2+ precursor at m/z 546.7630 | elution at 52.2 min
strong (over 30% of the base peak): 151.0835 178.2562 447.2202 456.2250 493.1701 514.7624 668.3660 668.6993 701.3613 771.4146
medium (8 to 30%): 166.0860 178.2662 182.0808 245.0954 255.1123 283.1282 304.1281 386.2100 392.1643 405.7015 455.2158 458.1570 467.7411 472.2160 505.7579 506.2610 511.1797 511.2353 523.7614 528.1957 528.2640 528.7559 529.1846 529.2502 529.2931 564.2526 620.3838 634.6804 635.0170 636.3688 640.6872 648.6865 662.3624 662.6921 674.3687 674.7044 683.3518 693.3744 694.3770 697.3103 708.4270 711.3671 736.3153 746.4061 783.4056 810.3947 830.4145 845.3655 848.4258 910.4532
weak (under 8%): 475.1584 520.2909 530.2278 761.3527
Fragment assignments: y1 +Y 182.0808 | y2 +T 283.1282 | y6 701.3613 | y7 +F 848.4258 | b2 +M(ox)P 245.0954 | b3 +F 392.1643 | b6 +PAH 697.3103 | b7 +L 810.3947 | b7 2+ 405.7015 | b8 2+ +T 456.2250 | y6-H2O 683.3518 | y7-H2O 830.4145 | b8-H2O 2+ 447.2202 | prec-CH4SO 2+ 514.7624 | int(PAHLT) 520.2909
Ranking:
* M(ox)PFPAHLTY: confident, 99%
Modified residues: oxidation on M1 | Precursor mass error: +0.4 ppm | Matched intensity: 27% | Protein: C2 domain-containing protein 5 (C2CD5, Q86YS7) | Residues: 474-482 | Protein's organism: Homo sapiens | Measured neutral mass: 1091.511 Da | Order not shown by the fragments: M1-P2, P4-H6

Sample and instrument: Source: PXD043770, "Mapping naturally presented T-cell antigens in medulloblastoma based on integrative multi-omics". The sample analysed here came from Homo sapiens. Sample conditions: material: brain tumor tissue; clinical group: medulloblastoma; extract: HLA class I immunoprecipitation (W6/32). Note that the peptides were measured with no protease digestion. Fragmentation was carried out by CID, with Orbitrap Fusion Lumos as the instrument.